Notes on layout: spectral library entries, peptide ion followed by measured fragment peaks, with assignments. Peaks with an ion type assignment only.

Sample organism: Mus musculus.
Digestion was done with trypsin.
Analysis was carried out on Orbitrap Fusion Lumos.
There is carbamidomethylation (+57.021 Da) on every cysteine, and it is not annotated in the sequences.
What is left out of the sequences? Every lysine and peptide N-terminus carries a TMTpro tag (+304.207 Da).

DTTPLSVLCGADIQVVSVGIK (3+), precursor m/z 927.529
(159.113 3) (int(SV-CO))
(169.097 6) (int(SV-H2O))
(183.112 7) (int(LS-H2O))
(183.149 5) (int(PL-CO))
(187.071 4) (int(AD))
(187.107 6) (int(SV))
(199.107 3) (int(TP))
(200.139 5) (int(QV-CO))
(201.123 8) (int(LS))
(211.143 4) (int(PL))
(218.059 5) (int(CG))
(228.134 9) (int(QV))
(229.118 4) (int(DI))
(242.149 6) (int(IQ))
(244.092 7) (int(GAD))
(274.121 8) (int(LC))
(280.165 26) (int(PLS-H2O))
(289.096 12) (int(CGA))
(298.176 6) (int(PLS))
(305.214 22) (whole tag)
(341.218 4) (int(IQV))
(357.176 7) (int(DIQ))
(404.123 32) (int(CGAD))
(420.240 20) (b1)
(451.319 81) (y1)
(521.288 12) (b2)
(564.403 19) (y2)
(594.341 7) (a3)
(604.324 11) (b3-H2O)
(621.424 88) (y3)
(622.336 100) (b3)
(719.389 11) (b4)
(720.493 13) (y4)
(804.478 9) (a5)
(807.524 35) (y5)
(832.471 36) (b5)
(891.511 5) (a6)
(901.493 100) (b6-H2O)
(906.590 16) (y6)
(919.503 52) (b6)
(990.574 5) (a7)
(1000.562 89) (b7-H2O)
(1005.657 9) (y7)
(1018.571 52) (b7)
(1131.656 65) (b8)
(1348.704 3) (b10)
(1534.767 18) (b12)
Estimated confidence: confident, 99%

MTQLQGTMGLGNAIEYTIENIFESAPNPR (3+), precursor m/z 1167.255
(120.080 5) (immonium F)
(136.075 6) (immonium Y)
(143.117 4) (int(GL-CO))
(158.092 6) (y1-NH3)
(171.112 4) (int(GL))
(172.071 6) (int(GN))
(175.118 14) (y1)
(186.087 6) (int(QG))
(187.144 6) (int(TI-CO))
(212.102 13) (int(PN))
(215.139 7) (int(TI))
(228.134 5) (int(NI))
(242.149 6) (int(QL))
(243.108 16) (int(GNA))
(243.133 9) (int(IE))
(244.092 6) (int(EN))
(247.107 5) (int(YT-H2O))
(255.145 47) (y2-NH3)
(265.118 6) (int(YT))
(272.171 47) (y2)
(299.171 4) (int(LQG))
(305.214 6) (whole tag)
(339.166 7) (int(IEN-H2O))
(347.138 4) (int(GTMG))
(356.192 7) (int(LGNA))
(357.175 11) (int(IEN))
(369.188 13) (y3-NH3)
(376.150 9) (int(EYT-H2O))
(394.160 4) (int(EYT))
(408.259 9) (a1)
(436.254 37) (b1)
(458.221 6) (int(TIEN))
(466.240 19) (y4-NH3)
(483.267 78) (y4)
(507.244 3) (int(IEYT))
(537.302 25) (b2)
(554.303 32) (y5)
(623.325 6) (y6-H2O)
(637.366 11) (a3)
(641.335 51) (y6)
(647.350 15) (b3-H2O)
(665.360 100) (b3)
(750.448 16) (a4)
(752.367 4) (y7-H2O)
(770.378 25) (y7)
(778.444 95) (b4)
(878.507 10) (a5)
(906.502 82) (b5)
(917.445 53) (y8)
(963.523 47) (b6)
(1030.530 19) (y9)
(1036.575 17) (a7)
(1046.558 43) (b7-H2O)
(1064.570 60) (b7)
(1127.546 8) (y10-NH3)
(1144.571 38) (y10)
(1177.599 25) (b8-H2O)
(1195.610 23) (b8)
(1234.620 16) (b9-H2O)
(1235.607 4) (b9-NH3)
(1252.632 52) (b9)
(1255.598 11) (y11-H2O)
(1273.613 47) (y11)
(1337.720 6) (a10)
(1347.703 5) (b10-H2O)
(1365.715 18) (b10)
(1386.697 27) (y12)
(1422.736 8) (b11)
(1469.725 4) (y13-H2O)
(1487.743 30) (y13)
(1518.762 7) (b12-H2O)
(1536.775 7) (b12)
(1589.804 13) (b13-H2O)
(1607.817 53) (b13)
(1632.792 5) (y14-H2O)
(1650.808 25) (y14)
(1761.832 8) (y15-H2O)
(1779.848 24) (y15)
(1892.933 9) (y16)
Estimated confidence: confident, 99%

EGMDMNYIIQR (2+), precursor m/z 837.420
(136.075 73) (immonium Y)
(158.092 14) (y1-NH3)
(175.118 73) (y1)
(286.150 14) (y2-NH3)
(303.177 20) (y2)
(304.096 10) (int(GMD))
(305.214 89) (whole tag)
(361.114 10) (int(DMN))
(406.262 13) (a1)
(409.153 27) (int(MNY))
(416.261 13) (y3)
(434.257 28) (b1)
(491.279 12) (b2)
(529.344 14) (y4)
(692.409 16) (y5)
(737.344 39) (b4)
(789.426 22) (y6-NH3)
(868.384 22) (b5)
(937.490 100) (y7)
(982.427 45) (b6)
(1117.496 12) (a7)
(1145.493 17) (b7)
(1240.574 21) (y10)
Estimated confidence: confident, 99%